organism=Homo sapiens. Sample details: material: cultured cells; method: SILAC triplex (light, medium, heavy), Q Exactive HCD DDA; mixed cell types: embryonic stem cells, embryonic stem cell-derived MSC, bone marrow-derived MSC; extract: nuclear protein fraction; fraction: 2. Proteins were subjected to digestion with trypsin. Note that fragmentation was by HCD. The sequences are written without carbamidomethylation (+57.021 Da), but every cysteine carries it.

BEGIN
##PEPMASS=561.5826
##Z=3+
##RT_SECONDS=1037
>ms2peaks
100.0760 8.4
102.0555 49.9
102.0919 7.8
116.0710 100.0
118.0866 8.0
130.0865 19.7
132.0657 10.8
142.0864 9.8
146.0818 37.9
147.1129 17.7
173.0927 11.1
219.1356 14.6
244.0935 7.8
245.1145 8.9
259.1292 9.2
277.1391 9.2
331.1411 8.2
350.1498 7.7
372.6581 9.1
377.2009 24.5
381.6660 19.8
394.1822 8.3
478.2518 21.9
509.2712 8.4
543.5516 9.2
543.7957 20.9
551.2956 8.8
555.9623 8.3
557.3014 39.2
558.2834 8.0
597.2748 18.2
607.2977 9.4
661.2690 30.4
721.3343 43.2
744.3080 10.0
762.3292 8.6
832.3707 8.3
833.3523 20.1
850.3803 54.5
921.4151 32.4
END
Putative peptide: RM(ox)QNDTAENETTEK
Estimated probability: 99%
Not ruled out: -
Mods: oxidation on M2 | Mass error: +2.7 ppm | Share of listed intensity explained: 57% | Bonds covered: 8 of 13 | Source protein: Caldesmon (CALD1, Q05682) | Protein's organism: Homo sapiens | Residues whose order the peaks leave open: R1-D5, T12-E13
Peaks accounted for:
102.0555 immonium E
130.0865 y1-NH3
147.1129 y1
173.0927 int. TA
244.0935 int. EN
259.1292 y2-NH3
331.1411 b5++
372.6581 b6-H2O++
377.2009 y3
381.6660 b6++
478.2518 y4
597.2748 b5-CH4SO
607.2977 y5
661.2690 b5
721.3343 y6
744.3080 b6-H2O
762.3292 b6
832.3707 y7-H2O
833.3523 b7
850.3803 y7
921.4151 y8